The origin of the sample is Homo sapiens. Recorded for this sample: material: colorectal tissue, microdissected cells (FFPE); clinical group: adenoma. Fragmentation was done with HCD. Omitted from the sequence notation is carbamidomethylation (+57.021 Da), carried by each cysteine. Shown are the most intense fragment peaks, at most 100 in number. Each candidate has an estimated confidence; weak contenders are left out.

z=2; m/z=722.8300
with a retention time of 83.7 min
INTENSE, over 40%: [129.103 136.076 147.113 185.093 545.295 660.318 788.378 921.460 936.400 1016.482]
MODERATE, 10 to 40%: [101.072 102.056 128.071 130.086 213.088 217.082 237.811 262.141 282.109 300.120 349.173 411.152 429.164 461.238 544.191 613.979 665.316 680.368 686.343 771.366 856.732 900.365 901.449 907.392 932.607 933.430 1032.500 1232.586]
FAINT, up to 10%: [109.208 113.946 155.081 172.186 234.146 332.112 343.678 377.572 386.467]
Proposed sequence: DPSEDIQDPVSDK
Conf.: 0.99
Modifications: none | Formula: C59H93N15O27 | Monoisotopic mass: 1443.6365 Da | Precursor mass error: +6.2 ppm | Share of listed intensity explained: 60% | From protein: Phospholipase D1 (PLD1, Q13393) | Residues the ladder does not order: P9-V10
Peaks accounted for: 147.113 (y(1)), 262.141 (y(2)), 349.173 (y(3)), 545.295 (y(5)), 660.318 (y(6)), 788.378 (y(7)), 1016.482 (y(9)), 665.316 (y(12)^2), 213.088 (b(2)), 300.120 (b(3)), 429.164 (b(4)), 544.191 (b(5)), 900.365 (b(8)), 129.103 (y(1)-H2O), 130.086 (y(1)-NH3), 282.109 (b(3)-H2O), 411.152 (b(4)-H2O), 185.093 (a(2)), 217.082 (SE internal), 332.112 (SED internal), 101.072 (Imm-Q), 102.056 (Imm-E)